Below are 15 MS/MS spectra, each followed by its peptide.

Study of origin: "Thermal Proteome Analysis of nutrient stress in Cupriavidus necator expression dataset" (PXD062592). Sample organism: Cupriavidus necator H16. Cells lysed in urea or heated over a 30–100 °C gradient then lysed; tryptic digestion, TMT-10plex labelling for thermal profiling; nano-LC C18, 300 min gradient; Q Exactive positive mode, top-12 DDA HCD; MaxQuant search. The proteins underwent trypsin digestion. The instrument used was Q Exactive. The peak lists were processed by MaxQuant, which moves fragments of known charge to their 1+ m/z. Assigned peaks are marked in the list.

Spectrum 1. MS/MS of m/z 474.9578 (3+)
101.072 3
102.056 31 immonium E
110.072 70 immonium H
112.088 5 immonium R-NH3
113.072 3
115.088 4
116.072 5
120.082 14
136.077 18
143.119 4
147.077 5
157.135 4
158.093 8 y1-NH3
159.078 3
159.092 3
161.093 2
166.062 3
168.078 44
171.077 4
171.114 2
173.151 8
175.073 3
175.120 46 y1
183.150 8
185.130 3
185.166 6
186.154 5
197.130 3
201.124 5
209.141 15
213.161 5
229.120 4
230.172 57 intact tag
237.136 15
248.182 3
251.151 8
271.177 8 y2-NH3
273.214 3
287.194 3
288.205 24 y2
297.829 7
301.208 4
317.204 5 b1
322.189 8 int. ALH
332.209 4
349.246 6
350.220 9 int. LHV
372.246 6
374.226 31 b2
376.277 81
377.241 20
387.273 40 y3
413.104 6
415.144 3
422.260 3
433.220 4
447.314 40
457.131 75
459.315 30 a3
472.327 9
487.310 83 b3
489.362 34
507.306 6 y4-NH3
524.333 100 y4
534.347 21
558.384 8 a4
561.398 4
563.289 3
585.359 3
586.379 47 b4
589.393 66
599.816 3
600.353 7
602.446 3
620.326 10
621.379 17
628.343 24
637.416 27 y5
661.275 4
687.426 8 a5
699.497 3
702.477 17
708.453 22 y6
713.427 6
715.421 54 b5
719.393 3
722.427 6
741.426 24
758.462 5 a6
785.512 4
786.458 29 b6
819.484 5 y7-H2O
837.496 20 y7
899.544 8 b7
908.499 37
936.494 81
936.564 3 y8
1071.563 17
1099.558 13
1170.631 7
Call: (tmt)-SGLVEALHVLR, firm, 99%
Matched intensity: 47%; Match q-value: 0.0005

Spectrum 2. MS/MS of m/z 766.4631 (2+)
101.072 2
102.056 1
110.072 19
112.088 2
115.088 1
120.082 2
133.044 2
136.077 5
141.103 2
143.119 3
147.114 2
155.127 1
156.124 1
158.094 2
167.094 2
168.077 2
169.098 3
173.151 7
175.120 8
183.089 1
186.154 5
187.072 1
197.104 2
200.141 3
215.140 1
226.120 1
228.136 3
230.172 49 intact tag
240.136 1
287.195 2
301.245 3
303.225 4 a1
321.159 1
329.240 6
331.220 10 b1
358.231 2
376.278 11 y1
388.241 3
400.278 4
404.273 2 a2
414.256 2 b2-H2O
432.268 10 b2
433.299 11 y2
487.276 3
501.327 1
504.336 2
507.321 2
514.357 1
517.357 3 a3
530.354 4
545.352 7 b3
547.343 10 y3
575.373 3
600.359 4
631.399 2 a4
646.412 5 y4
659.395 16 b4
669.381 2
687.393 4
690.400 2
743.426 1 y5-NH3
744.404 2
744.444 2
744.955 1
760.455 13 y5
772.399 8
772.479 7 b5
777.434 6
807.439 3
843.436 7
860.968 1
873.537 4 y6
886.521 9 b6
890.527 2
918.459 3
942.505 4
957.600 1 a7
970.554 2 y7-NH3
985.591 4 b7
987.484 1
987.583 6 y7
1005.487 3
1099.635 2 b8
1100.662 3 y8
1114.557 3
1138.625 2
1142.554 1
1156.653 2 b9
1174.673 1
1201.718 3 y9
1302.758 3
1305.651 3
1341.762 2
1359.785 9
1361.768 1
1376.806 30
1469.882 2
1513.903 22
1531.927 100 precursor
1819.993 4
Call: (tmt)-TTLNINVNGK(tmt), firm, 99%
Matched intensity: 53%; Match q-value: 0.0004

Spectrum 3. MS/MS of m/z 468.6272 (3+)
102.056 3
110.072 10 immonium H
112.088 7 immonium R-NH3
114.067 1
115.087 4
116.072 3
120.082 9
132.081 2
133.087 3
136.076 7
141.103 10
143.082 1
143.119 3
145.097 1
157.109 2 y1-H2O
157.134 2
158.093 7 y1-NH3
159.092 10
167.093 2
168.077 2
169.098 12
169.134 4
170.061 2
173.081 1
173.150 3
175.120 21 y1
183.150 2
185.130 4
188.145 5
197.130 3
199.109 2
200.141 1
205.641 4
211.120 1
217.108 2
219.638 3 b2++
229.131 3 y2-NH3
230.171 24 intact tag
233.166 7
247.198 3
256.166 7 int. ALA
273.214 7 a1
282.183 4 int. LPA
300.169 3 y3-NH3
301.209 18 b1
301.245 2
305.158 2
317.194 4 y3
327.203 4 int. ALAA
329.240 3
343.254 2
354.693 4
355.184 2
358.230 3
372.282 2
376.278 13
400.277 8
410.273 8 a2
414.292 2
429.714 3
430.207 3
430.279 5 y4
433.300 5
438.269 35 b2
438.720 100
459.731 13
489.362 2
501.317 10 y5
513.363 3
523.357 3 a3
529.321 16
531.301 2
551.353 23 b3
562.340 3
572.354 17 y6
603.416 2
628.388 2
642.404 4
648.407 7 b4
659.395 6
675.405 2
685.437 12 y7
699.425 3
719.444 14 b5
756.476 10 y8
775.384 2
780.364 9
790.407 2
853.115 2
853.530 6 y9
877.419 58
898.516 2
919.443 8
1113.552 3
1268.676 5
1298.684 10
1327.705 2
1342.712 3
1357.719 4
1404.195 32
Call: (tmt)-AHLPALAAIAAR, firm, 99%
Matched intensity: 37%; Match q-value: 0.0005

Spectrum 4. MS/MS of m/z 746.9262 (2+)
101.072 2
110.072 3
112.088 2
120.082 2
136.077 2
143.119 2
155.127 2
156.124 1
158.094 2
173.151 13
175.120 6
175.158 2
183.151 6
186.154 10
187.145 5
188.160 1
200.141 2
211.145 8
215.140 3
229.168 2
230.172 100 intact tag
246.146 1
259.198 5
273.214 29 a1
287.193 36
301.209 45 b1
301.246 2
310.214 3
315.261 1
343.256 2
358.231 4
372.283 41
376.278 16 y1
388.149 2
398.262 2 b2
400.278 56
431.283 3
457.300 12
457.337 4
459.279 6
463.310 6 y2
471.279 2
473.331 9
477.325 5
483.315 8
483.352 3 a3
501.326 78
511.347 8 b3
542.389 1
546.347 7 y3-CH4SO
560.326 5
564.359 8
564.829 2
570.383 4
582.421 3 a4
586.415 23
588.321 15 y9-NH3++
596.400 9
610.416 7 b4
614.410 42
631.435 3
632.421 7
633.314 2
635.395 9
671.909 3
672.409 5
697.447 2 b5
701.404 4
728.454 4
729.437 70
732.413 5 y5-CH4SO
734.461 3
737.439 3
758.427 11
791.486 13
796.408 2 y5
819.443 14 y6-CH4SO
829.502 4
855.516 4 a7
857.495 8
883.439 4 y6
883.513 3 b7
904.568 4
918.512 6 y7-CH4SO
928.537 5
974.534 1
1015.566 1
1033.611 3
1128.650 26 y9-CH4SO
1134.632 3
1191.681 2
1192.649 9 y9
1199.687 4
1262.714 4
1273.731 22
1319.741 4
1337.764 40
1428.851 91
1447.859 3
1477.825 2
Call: (tmt)-APLVSGEM(ox)SK(tmt), good, 90%
Matched intensity: 28%; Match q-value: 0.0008

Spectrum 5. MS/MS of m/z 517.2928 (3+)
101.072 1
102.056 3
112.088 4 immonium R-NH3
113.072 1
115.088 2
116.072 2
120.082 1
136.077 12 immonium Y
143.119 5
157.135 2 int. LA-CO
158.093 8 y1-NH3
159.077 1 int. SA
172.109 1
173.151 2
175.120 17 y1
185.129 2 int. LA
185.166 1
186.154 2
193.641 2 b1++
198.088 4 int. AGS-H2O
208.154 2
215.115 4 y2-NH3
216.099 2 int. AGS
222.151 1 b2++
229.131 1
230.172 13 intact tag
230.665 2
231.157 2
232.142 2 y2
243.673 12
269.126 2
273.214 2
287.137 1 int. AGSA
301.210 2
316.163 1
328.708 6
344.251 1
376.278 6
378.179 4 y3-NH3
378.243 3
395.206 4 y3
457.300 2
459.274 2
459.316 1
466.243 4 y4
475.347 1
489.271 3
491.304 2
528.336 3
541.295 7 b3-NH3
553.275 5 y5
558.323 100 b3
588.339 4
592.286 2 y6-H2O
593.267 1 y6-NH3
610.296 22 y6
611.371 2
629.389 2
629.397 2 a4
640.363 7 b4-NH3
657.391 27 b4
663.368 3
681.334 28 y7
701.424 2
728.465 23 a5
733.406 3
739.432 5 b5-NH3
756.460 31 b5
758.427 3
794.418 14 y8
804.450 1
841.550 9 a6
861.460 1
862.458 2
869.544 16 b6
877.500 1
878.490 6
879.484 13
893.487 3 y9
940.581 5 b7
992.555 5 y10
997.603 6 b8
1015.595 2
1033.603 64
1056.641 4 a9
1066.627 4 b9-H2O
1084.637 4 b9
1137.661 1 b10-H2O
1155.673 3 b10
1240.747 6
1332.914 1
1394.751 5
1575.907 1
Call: (tmt)-RGDVVLAGSAYGR, firm, 99%
Matched intensity: 68%; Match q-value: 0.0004

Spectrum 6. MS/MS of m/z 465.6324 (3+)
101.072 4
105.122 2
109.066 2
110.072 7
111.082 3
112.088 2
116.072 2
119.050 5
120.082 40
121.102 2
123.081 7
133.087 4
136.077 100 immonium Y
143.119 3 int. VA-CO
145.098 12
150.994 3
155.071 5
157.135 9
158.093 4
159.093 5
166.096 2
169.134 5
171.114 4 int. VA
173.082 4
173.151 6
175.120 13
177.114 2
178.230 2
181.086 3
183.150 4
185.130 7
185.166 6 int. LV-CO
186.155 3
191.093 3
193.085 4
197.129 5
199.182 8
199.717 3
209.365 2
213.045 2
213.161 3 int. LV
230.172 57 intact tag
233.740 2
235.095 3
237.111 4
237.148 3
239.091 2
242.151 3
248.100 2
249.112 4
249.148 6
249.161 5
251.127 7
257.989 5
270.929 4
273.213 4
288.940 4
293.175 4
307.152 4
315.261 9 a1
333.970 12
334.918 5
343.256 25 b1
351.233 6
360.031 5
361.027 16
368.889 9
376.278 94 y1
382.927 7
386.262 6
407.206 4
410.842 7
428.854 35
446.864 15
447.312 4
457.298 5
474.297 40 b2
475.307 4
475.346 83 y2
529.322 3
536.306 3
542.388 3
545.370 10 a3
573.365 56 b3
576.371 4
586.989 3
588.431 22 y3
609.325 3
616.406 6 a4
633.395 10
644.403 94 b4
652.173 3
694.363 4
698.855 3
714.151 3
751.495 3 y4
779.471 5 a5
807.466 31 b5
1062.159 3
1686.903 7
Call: (tmt)-LMVAYLVK(tmt), firm, 99%
Matched intensity: 59%; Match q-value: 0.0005

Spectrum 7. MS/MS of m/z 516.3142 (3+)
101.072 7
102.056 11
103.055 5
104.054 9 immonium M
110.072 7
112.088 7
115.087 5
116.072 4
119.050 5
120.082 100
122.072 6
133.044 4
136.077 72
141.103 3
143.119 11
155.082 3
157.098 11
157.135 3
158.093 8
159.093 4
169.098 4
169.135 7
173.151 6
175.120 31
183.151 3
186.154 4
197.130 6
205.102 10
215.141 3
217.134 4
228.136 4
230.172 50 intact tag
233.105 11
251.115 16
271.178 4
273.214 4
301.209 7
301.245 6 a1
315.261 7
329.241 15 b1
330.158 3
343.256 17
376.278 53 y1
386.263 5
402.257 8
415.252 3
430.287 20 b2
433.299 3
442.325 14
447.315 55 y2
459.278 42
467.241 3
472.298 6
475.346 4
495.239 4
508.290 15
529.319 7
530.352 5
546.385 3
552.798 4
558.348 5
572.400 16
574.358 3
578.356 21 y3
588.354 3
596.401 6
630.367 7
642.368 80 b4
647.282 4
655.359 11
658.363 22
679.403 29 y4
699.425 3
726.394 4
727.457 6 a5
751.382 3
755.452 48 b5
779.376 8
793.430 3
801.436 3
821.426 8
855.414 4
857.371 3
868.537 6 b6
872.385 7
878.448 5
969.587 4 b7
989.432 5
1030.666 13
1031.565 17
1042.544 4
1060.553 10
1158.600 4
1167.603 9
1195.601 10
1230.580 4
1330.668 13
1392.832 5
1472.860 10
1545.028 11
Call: (tmt)-VTPDLITMAK(tmt), firm, 99%
Matched intensity: 34%; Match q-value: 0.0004

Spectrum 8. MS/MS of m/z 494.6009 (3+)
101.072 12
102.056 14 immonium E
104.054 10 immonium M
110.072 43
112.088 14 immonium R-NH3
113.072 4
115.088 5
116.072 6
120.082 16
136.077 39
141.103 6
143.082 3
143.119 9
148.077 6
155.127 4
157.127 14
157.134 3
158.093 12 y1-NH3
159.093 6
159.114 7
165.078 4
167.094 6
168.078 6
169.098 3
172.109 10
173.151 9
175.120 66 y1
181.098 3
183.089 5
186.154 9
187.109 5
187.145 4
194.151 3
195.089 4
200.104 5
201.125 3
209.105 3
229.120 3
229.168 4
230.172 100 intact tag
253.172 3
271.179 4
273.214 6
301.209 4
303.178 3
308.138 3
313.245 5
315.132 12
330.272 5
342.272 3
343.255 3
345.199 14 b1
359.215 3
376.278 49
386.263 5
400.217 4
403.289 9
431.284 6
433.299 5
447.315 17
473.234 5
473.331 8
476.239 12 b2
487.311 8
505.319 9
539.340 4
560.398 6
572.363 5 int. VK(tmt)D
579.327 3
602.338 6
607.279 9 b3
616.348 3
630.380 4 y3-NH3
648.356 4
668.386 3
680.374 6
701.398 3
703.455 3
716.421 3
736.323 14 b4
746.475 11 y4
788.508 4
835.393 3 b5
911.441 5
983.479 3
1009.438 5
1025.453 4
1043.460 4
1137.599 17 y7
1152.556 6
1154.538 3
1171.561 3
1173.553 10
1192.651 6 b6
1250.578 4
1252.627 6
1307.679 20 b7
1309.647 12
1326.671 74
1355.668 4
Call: (tmt)-DMMEVK(tmt)DR, firm, 99%
Matched intensity: 34%; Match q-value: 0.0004

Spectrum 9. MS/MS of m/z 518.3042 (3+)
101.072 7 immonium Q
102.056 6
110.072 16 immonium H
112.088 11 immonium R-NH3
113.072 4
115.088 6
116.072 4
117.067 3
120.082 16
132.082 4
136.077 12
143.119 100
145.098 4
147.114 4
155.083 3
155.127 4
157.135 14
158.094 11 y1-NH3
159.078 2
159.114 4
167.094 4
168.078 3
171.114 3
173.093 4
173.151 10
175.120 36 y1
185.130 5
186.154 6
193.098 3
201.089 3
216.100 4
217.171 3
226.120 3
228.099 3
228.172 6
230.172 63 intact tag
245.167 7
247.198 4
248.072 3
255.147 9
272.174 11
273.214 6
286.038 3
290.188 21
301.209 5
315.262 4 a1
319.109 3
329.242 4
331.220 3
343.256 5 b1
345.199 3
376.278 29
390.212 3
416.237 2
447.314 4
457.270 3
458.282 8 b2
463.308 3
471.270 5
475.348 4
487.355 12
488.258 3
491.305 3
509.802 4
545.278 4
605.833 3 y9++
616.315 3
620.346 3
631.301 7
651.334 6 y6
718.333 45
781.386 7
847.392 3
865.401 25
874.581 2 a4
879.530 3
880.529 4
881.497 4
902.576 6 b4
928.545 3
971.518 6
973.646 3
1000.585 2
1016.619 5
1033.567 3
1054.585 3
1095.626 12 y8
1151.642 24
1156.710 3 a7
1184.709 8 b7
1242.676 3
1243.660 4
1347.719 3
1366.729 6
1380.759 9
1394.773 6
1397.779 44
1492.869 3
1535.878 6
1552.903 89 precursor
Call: (tmt)-LDSK(tmt)PGQHGR, good, 90%
Matched intensity: 31%; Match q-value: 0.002

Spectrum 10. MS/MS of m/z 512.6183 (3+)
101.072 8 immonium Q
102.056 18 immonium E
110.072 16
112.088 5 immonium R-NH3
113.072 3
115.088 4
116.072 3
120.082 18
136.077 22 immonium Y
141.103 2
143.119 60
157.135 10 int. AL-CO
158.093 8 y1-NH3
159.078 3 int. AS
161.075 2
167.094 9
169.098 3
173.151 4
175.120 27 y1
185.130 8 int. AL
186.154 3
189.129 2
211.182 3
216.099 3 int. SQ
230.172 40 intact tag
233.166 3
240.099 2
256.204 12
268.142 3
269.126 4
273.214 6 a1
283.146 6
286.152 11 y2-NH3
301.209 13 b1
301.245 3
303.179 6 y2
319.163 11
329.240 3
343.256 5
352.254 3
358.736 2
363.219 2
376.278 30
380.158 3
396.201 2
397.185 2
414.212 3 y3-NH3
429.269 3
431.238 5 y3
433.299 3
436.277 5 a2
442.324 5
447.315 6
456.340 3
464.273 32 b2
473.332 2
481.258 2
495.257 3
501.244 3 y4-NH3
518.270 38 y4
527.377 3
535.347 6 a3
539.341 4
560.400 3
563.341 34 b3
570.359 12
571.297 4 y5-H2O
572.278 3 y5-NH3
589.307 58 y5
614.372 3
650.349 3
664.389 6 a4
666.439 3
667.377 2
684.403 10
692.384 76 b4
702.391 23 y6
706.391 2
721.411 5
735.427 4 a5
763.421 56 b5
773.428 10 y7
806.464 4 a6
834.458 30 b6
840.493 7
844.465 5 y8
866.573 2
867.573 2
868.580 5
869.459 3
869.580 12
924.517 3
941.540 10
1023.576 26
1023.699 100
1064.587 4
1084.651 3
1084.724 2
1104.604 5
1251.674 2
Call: (tmt)-AYVEAALASQQR, firm, 99%
Matched intensity: 55%; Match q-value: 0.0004

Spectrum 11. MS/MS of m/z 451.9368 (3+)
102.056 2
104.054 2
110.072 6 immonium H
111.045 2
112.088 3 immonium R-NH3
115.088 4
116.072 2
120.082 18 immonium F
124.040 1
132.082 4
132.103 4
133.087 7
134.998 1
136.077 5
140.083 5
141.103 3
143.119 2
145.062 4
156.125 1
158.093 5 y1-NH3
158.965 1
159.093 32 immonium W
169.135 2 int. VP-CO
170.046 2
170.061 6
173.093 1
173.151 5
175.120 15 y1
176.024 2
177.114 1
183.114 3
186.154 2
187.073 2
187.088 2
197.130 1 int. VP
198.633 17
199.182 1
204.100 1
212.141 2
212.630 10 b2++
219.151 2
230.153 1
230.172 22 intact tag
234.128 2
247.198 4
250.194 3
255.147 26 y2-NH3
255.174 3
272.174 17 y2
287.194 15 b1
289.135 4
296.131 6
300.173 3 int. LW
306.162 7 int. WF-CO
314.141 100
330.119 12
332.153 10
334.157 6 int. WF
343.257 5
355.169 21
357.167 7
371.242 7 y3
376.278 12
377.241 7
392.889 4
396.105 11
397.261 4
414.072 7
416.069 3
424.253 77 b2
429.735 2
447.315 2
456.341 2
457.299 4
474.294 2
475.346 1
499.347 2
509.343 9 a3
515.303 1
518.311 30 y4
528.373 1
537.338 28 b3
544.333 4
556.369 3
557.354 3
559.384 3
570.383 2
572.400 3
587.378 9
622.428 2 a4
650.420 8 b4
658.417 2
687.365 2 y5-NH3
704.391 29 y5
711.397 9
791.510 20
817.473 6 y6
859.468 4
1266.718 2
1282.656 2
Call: (tmt)-GHLLWFVPR, firm, 99%
Matched intensity: 49%; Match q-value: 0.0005

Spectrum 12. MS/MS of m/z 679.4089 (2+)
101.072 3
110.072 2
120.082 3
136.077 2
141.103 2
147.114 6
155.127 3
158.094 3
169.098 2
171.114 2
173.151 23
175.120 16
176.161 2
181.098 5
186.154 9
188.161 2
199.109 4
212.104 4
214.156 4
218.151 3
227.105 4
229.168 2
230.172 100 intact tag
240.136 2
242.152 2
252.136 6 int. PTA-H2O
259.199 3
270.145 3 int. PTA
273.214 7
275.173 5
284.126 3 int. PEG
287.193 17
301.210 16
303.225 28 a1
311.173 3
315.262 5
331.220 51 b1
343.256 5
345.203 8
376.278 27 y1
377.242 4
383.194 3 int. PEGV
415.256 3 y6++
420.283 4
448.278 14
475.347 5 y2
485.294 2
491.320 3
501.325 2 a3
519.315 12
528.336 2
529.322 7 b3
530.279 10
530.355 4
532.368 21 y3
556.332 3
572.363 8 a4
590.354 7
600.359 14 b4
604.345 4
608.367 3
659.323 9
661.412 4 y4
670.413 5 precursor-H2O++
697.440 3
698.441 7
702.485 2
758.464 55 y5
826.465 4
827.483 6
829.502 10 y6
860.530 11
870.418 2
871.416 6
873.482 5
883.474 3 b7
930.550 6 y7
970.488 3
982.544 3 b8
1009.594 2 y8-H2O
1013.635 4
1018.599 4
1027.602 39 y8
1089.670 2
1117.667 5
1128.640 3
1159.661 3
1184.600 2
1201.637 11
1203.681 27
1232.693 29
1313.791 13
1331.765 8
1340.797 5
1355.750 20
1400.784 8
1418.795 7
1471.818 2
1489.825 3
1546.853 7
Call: (tmt)-TPTAPEGVK(tmt), firm, 99%
Matched intensity: 46%; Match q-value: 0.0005

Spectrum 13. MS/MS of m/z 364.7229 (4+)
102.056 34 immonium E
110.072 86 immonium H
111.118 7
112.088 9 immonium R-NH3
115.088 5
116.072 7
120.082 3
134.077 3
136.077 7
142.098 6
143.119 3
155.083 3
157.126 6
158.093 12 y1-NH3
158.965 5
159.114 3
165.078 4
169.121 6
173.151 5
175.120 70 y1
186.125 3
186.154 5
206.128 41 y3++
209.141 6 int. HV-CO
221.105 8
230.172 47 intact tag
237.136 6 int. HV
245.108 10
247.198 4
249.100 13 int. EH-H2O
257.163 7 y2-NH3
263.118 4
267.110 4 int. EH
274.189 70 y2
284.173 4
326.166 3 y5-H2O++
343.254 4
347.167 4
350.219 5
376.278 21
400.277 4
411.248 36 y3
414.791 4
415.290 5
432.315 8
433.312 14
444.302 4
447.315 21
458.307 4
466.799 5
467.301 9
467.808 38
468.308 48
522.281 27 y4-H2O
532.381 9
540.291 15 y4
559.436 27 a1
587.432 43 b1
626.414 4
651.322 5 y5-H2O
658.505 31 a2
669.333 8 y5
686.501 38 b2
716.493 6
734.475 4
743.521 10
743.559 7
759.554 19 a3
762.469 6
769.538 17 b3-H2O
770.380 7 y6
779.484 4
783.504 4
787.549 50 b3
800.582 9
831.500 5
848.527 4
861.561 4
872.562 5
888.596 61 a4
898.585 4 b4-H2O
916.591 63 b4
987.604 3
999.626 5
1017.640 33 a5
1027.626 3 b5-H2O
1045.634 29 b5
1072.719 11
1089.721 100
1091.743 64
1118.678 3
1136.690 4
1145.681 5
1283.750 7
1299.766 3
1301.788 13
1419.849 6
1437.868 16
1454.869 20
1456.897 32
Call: (tmt)-K(tmt)VTEEHVR, firm, 99%
Matched intensity: 58%; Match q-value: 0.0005

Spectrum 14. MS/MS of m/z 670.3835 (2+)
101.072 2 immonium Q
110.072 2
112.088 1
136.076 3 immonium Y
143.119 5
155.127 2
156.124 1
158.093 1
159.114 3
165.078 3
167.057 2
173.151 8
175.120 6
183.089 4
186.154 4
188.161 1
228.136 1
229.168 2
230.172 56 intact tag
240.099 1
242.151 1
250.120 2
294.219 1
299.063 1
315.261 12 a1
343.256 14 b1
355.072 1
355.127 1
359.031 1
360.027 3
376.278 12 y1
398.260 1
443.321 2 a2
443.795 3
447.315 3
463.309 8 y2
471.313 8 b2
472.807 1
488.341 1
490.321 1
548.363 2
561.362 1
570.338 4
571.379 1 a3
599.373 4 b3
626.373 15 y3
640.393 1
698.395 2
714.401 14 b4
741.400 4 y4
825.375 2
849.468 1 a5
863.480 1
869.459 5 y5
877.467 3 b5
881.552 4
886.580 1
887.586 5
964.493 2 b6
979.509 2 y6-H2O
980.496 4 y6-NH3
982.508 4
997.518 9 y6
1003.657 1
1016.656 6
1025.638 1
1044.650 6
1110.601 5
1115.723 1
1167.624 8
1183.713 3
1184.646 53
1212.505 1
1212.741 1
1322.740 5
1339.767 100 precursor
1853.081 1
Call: (tmt)-IQQDYSK(tmt), firm, 99%
Matched intensity: 60%; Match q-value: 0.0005

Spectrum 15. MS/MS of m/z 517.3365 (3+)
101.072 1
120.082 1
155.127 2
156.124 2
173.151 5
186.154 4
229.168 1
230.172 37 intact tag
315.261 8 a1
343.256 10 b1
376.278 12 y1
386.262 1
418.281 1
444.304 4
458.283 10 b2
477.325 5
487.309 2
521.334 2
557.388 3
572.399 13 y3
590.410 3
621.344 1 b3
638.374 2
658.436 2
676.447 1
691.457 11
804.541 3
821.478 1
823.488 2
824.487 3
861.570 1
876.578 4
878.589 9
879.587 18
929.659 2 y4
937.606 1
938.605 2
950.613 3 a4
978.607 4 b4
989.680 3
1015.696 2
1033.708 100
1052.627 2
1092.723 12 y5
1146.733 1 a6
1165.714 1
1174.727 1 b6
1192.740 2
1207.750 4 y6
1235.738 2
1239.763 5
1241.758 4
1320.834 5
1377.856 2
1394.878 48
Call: (tmt)-LDYK(tmt)PVK(tmt), firm, 99%
Matched intensity: 30%; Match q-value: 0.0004